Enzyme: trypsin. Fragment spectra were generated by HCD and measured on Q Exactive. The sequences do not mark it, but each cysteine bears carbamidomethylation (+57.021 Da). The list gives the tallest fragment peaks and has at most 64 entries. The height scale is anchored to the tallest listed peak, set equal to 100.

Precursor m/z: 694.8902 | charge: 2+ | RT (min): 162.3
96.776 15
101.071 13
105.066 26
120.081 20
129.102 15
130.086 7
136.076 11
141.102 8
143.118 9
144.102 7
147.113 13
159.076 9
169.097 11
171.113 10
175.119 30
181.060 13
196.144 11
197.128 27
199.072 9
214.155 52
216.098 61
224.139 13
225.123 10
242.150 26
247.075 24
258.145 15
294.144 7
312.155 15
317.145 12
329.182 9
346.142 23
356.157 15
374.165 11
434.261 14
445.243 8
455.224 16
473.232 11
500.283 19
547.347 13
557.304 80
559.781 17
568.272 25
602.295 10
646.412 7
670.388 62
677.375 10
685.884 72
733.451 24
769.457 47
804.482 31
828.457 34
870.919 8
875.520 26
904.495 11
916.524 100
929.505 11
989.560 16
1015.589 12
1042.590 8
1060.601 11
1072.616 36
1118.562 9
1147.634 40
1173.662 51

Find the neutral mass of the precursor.
(m/z − 1.00728) × 2 = 1387.766 Da.

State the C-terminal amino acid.
K, lysine.

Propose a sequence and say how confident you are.
QLSANAASVLSSLK
Confidence in the match: near certain, 99%

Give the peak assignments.
m/z 101.071: a1
m/z 129.102: y1-H2O
m/z 130.086: y1-NH3
m/z 147.113: y1
m/z 214.155: a2
m/z 224.139: b2-H2O
m/z 225.123: b2-NH3
m/z 242.150: b2
m/z 258.145: int. ASV
m/z 312.155: b3-NH3
m/z 329.182: b3
m/z 434.261: y4
m/z 547.347: y5
m/z 568.272: b6-NH3
m/z 646.412: y6
m/z 685.884: precursor-H2O++
m/z 733.451: y7
m/z 804.482: y8
m/z 875.520: y9
m/z 989.560: y10
m/z 1042.590: y11-H2O
m/z 1060.601: y11
m/z 1147.634: y12

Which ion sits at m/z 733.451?
At m/z 733.451 the ion is y7, which denotes the last 7 residues (SVLSSLK), charge 1+.